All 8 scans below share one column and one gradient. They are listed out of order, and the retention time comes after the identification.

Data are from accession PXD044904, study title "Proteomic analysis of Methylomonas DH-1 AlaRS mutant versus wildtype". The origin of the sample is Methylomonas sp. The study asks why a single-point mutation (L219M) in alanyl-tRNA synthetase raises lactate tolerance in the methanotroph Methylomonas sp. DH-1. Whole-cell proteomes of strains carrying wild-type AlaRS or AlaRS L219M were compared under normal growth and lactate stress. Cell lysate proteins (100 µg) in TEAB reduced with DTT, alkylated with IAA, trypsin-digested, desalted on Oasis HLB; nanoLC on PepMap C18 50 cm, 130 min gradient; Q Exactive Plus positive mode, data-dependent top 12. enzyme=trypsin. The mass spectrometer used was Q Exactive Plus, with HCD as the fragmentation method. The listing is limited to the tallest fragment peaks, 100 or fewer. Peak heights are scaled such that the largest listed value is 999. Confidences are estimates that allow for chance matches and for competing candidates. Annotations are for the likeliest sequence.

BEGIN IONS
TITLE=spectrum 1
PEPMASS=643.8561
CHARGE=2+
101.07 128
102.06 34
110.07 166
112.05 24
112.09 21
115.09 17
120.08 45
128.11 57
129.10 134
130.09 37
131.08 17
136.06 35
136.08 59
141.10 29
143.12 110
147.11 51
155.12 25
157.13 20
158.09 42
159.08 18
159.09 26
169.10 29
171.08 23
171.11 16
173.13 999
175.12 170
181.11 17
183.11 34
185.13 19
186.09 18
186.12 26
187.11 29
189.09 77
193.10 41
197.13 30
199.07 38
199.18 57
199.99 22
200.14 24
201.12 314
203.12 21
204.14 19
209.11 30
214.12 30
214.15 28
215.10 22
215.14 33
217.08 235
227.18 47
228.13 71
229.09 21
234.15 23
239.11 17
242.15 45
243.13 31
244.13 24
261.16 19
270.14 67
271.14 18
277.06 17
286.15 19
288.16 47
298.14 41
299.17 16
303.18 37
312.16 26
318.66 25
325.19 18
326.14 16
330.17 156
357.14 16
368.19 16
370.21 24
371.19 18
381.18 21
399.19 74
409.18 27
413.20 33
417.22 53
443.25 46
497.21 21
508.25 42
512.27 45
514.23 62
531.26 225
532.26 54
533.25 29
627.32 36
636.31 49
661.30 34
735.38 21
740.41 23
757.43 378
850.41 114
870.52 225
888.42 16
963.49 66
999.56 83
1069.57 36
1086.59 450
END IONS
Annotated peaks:
102.06 imm E
112.09 imm R-NH3
158.09 y1-NH3
169.10 int(VS-H2O)
173.13 a2
175.12 y1
183.11 b2-H2O
187.11 int(VS)
189.09 int(SE-CO)
199.07 int(SE-H2O)
199.18 int(LL-CO)
200.14 int(IN-CO)
201.12 b2
215.14 int(EL-CO)
217.08 int(SE)
227.18 int(LL)
228.13 int(IN)
229.09 int(NN)
243.13 int(EL)
270.14 b3-H2O
286.15 y3-NH3
288.16 b3
303.18 y3
312.16 int(SEL-H2O)
330.17 int(SEL)
399.19 b4-H2O
417.22 y4
443.25 int(SELL)
512.27 b5-H2O
514.23 y5-NH3
531.26 y5
627.32 y6-NH3
740.41 y7-NH3
757.43 y7
870.52 y8
999.56 y9
1069.57 y10-NH3
1086.59 y10
Putative peptide: TVSELLINNGAR - firm, 99%
Retention time: 24.6 min

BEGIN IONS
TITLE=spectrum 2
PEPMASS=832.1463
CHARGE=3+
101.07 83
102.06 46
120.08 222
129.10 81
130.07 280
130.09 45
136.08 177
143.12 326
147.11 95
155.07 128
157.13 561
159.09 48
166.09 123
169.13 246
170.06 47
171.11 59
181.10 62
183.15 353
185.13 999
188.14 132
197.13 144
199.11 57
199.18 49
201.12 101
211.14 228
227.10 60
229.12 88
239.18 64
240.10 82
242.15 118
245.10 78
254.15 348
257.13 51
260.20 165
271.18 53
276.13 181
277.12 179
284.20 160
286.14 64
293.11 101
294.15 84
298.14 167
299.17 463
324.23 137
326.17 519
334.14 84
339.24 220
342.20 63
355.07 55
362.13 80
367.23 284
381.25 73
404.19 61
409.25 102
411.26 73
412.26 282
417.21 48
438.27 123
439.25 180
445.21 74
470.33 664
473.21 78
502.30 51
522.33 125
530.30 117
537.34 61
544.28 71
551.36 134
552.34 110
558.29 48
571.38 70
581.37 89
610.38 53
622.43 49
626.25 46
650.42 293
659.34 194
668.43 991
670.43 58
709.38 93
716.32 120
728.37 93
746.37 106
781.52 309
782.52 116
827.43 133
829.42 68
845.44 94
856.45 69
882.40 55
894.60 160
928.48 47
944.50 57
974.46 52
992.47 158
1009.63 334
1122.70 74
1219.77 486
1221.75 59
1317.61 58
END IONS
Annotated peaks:
102.06 imm E
129.10 y1-H2O
130.09 y1-NH3
136.08 imm Y
147.11 y1
157.13 a2
185.13 b2
254.15 int(PVG)
260.20 y2
284.20 b3
324.23 int(ILP)
326.17 int(PLD)
342.20 int(LDI)
381.25 b4
409.25 int(LPTP)
439.25 int(PLDI)
470.33 y4
473.21 int(M[Oxidation]PLD)
522.33 int(PTPLL)
537.34 b6
571.38 y5
610.38 y11++
650.42 y6-H2O
668.43 y6
781.52 y7
894.60 y8
1009.63 y9
1219.77 y11
Putative peptide: AIVPVGVYETVM[Oxidation]PLDILPTPLLK - firm, 99%
Retention time: 59.1 min

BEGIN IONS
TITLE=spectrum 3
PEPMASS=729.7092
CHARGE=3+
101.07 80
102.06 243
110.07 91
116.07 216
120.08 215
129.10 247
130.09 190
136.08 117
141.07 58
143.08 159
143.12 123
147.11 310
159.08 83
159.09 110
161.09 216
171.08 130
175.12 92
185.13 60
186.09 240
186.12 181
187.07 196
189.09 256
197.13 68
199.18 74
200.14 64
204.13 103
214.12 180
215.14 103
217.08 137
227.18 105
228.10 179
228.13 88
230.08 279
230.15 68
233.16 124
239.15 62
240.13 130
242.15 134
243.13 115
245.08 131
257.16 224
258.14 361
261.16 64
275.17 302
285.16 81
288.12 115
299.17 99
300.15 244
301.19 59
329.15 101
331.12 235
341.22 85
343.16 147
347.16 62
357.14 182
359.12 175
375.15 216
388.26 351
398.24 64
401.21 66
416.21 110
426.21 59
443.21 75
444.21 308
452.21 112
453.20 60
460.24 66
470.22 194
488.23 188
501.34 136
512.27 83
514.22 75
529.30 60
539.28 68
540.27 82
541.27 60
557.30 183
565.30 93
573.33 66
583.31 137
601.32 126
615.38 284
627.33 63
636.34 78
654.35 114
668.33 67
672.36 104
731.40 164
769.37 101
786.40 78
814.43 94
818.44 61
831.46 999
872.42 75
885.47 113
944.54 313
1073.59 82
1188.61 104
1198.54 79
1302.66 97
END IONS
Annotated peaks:
101.07 imm Q
102.06 imm E
129.10 y1-H2O
130.09 y1-NH3
141.07 int(TG-H2O)
147.11 y1
159.08 int(TG)
161.09 a2
171.08 b2-H2O
185.13 int(LA)
186.09 int(AN)
186.12 int(NV-CO)
187.07 int(GE)
189.09 b2
197.13 int(IT-H2O)
199.18 int(LL-CO)
200.14 int(NL-CO)
214.12 int(NV)
215.14 int(IT)
217.08 int(TD)
227.18 int(LL)
228.10 b3-H2O
228.13 int(NL)
230.08 int(ND)
242.15 int(LQ)
243.13 int(EL)
245.08 int(DE)
257.16 y2-H2O
258.14 y2-NH3
275.17 y2
285.16 int(ANV)
288.12 int(TGE)
299.17 int(LAN)
300.15 int(GEL)
329.15 int(VND)
331.12 int(TDN)
341.22 int(NLL)
343.16 int(DNL)
347.16 a4
357.14 b4-H2O
359.12 int(NDE)
375.15 b4
388.26 y3
401.21 int(TGEL)
444.21 int(ITDN)
460.24 a5
470.22 b5-H2O
488.23 b5
501.34 y4
583.31 b6-H2O
601.32 b6
615.38 y5
654.35 b7-H2O
672.36 b7
769.37 b8-NH3
786.40 b8
814.43 y7-NH3
831.46 y7
885.47 b9
944.54 y8
1073.59 y9
1188.61 y10
1302.66 y11
Putative peptide: STGELLANVNDEITDNLLQK - firm, 99%
Retention time: 42.6 min

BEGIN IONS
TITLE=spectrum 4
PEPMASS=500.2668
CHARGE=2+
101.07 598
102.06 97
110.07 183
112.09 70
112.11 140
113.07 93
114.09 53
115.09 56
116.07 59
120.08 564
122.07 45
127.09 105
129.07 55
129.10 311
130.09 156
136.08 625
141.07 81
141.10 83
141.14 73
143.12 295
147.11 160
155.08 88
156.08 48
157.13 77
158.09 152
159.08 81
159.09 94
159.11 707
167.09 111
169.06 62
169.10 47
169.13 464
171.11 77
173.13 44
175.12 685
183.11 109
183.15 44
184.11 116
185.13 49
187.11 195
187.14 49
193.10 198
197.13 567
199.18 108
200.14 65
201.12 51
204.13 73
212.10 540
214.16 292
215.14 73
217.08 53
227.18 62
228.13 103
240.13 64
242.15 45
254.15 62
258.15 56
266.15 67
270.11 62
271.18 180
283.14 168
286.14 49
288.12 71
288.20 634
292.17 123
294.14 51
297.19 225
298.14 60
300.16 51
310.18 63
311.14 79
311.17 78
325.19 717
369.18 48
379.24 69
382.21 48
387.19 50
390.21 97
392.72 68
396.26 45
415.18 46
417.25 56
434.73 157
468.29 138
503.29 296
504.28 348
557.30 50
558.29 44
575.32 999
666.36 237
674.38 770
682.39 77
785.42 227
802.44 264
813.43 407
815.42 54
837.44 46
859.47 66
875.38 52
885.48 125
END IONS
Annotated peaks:
101.07 imm Q
112.09 imm R-NH3
120.08 imm F
136.08 imm Y
158.09 y1-NH3
159.11 a2
169.10 b2-H2O
175.12 y1
187.11 b2
390.21 y3
503.29 y4
666.36 y5
813.43 y6
Putative peptide: SVFYLQSR - firm, 98%
Retention time: 23.9 min

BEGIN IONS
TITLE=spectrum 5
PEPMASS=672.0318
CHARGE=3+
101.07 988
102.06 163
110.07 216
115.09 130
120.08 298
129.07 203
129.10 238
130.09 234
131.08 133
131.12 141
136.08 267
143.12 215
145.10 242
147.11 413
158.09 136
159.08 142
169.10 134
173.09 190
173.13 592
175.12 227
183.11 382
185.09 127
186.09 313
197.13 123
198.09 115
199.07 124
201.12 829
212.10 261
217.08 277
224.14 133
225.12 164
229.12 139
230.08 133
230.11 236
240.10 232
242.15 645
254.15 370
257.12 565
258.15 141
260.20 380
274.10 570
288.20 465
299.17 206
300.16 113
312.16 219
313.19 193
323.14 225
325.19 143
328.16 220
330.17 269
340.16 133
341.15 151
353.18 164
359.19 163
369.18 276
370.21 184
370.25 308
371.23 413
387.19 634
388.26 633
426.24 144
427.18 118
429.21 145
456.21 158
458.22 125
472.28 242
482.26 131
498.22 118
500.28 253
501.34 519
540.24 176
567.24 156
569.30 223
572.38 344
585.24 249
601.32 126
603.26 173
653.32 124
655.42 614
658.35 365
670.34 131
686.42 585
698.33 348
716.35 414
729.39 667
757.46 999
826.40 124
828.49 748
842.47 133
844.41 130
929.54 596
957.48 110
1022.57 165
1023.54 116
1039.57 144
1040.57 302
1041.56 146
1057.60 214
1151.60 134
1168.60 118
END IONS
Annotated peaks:
101.07 imm Q
102.06 imm E
129.10 y1-H2O
130.09 y1-NH3
131.08 int(SA-CO)
145.10 int(TA-CO)
147.11 y1
158.09 int(AN-CO)
159.08 int(SA)
173.09 int(TA)
173.13 a2
183.11 b2-H2O
186.09 int(AN)
199.07 int(SE-H2O)
201.12 b2
212.10 int(QT-H2O)
217.08 int(SE)
229.12 int(DL)
230.11 int(QT)
242.15 int(LQ)
254.15 b3-H2O
257.12 int(QQ)
260.20 y2
274.10 int(SAD)
299.17 int(NAI)
300.16 int(ADL)
312.16 int(LSE-H2O)
313.19 int(AIQ)
328.16 int(AANA)
330.17 int(LSE)
359.19 a4
369.18 b4-H2O
370.21 int(LQQ)
370.25 y3-H2O
371.23 y3-NH3
387.19 b4
388.26 y3
429.21 int(QQTA)
458.22 int(SELQ)
472.28 a5
482.26 b5-H2O
500.28 b5
501.34 y4
572.38 y5
686.42 y6
698.33 b7-H2O
716.35 b7
757.46 y7
828.49 y8
929.54 y9
1040.57 y10-NH3
1057.60 y10
Putative peptide: LSADLSELQQTAANAIQLK - firm, 99%
Retention time: 43.4 min

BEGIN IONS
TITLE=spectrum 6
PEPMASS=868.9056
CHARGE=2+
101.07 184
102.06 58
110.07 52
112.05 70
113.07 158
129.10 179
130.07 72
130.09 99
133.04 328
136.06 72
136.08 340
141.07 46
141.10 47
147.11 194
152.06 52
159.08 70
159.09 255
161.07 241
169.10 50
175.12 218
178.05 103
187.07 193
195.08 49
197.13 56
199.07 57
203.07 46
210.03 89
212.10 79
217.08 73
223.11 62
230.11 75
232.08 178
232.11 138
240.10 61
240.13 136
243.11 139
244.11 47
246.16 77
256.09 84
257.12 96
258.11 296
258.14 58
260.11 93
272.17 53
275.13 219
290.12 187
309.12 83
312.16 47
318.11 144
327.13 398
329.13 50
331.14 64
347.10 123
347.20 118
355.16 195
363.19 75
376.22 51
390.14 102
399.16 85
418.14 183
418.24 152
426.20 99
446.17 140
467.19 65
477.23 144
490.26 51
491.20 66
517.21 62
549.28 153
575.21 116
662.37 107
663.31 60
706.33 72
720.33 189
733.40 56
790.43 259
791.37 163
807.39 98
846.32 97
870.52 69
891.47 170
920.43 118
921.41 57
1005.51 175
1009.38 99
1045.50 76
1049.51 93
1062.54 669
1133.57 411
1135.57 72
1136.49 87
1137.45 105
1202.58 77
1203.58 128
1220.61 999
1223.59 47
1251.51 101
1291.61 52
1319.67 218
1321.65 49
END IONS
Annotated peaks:
133.04 imm C(cam)
159.08 a2
175.12 y1
187.07 b2
230.11 a3
240.10 b3-H2O
240.13 int(VSA-H2O)
243.11 int(AGN)
246.16 y2
258.11 b3
258.14 int(VSA)
331.14 int(AC[Carbamidomethyl]V)
347.10 int(DAC[Carbamidomethyl])
347.20 y3
390.14 a4
418.14 b4
418.24 y4
446.17 int(DAC[Carbamidomethyl]V)
517.21 b5
549.28 y5
662.37 y6
733.40 y7
790.43 y8
891.47 y9
1005.51 y10
1062.54 y11
1133.57 y12
1203.58 y13-NH3
1220.61 y13
1319.67 y14
Putative peptide: ADAC[Carbamidomethyl]VSAGNTGALMATAR - firm, 99%
Retention time: 23.2 min

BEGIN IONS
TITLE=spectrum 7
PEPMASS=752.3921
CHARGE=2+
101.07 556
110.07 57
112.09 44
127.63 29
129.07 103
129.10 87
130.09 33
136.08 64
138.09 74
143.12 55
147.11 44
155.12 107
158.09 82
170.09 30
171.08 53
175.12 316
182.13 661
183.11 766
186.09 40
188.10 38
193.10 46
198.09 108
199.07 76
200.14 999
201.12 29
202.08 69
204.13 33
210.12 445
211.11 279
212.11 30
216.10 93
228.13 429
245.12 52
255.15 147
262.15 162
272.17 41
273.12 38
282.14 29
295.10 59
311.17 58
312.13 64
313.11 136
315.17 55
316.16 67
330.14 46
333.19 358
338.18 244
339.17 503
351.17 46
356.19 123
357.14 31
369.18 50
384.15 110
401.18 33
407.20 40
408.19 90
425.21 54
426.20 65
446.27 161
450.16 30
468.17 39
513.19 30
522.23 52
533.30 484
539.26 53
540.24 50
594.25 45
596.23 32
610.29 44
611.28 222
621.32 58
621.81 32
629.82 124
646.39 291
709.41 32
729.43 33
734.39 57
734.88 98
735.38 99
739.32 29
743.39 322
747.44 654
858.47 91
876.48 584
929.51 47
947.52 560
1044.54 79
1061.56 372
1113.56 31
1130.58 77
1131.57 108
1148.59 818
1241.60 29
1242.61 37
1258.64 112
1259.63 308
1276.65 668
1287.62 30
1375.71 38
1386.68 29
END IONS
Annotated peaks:
101.07 a1
112.09 imm R-NH3
158.09 y1-NH3
175.12 y1
183.11 int(LS-H2O)
186.09 int(NA)
188.10 int(QS-CO)
198.09 int(QS-H2O)
200.14 a2
201.12 int(LS)
202.08 int(SN)
210.12 b2-H2O
211.11 b2-NH3
212.11 b2-NH3 iso1
216.10 int(QS)
228.13 b2
245.12 y2-NH3
262.15 y2
273.12 int(SNA)
312.13 int(QSN-H2O)
315.17 int(VQS)
316.16 y3-NH3
330.14 int(QSN)
333.19 y3
338.18 b3-H2O
339.17 b3-NH3
356.19 b3
401.18 int(QSNA)
425.21 b4-H2O
426.20 b4-NH3
446.27 y4
533.30 y5
539.26 b5-H2O
540.24 b5-NH3
610.29 b6-H2O
611.28 b6-NH3
629.82 y12-H2O++
646.39 y6
729.43 y7-H2O
743.39 prec-H2O++
747.44 y7
858.47 y8-H2O
876.48 y8
929.51 y9-H2O
947.52 y9
1044.54 y10-NH3
1061.56 y10
1130.58 y11-H2O
1131.57 y11-NH3
1148.59 y11
1258.64 y12-H2O
1259.63 y12-NH3
1276.65 y12
1375.71 y13
Putative peptide: QVQSNAETLSIASR - firm, 99%
Retention time: 20.0 min

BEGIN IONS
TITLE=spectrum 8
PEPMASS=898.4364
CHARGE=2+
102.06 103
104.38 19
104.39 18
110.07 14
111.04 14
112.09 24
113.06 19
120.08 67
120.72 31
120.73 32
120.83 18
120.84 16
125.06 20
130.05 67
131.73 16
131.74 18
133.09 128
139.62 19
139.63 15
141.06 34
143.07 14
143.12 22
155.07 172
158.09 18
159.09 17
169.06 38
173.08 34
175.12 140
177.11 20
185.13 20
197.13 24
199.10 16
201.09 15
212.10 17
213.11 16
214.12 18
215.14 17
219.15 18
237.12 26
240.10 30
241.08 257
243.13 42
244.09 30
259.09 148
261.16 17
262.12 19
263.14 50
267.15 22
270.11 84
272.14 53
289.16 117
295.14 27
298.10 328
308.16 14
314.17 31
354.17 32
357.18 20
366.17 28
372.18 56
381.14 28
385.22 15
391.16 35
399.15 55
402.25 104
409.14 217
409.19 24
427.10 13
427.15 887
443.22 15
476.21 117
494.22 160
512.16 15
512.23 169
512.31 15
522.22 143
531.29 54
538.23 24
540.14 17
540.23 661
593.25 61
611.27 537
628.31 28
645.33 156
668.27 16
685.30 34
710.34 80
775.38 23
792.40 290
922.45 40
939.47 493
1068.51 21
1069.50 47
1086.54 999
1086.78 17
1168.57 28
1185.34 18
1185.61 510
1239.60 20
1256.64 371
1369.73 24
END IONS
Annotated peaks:
102.06 imm E
112.09 imm R-NH3
120.08 imm F
158.09 y1-NH3
169.06 b2
175.12 y1
185.13 int(LA)
215.14 int(EL-CO)
241.08 int(EE-H2O)
243.13 int(EL)
244.09 int(NE)
259.09 int(EE)
262.12 int(FN)
267.15 int(FF-CO)
270.11 a3
272.14 y2-NH3
289.16 y2
295.14 int(FF)
298.10 b3
314.17 int(ELA)
357.18 int(NEI)
372.18 int(EEL)
385.22 y3-NH3
391.16 int(FNE)
399.15 a4
402.25 y3
409.14 b4-H2O
409.19 int(FFN)
427.15 b4
443.22 int(EELA)
512.23 a5
522.22 b5-H2O
531.29 y4
538.23 int(FFNE)
540.23 b5
593.25 b6-H2O
611.27 b6
628.31 y5-NH3
645.33 y5
710.34 b7
775.38 y6-NH3
792.40 y6
939.47 y7
1069.50 y8-NH3
1086.54 y8
1168.57 y9-NH3
1185.61 y9
1256.64 y10
1369.73 y11
Putative peptide: [Gln->pyro-Glu]-QGEELAVFFFNEINR - firm, 99%
Retention time: 66.0 min